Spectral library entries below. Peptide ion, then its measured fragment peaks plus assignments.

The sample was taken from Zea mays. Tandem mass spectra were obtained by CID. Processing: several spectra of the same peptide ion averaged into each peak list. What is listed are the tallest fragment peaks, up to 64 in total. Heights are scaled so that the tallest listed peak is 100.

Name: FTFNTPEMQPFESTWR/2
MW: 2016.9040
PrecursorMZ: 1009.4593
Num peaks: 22
378.177 10 b3-18
510.226 24 b4
549.271 25 y4
565.272 8
583.281 15 a5
593.263 46 b5-18
594.254 33 b5-17
611.274 100 b5
678.312 13 y5
704.314 22 y11(2+)
754.835 10 y12(2+)
876.880 13 y14-17(2+)
885.393 19 y14(2+)
922.431 92 y7
951.391 10 b8-17
968.410 13 b8
1000.438 38 p-18(2+)
1000.940 72 p-17(2+)
1050.482 20 y8
1096.466 21 b9
1181.531 9 y9
1407.622 44 y11
Reliability: 0.99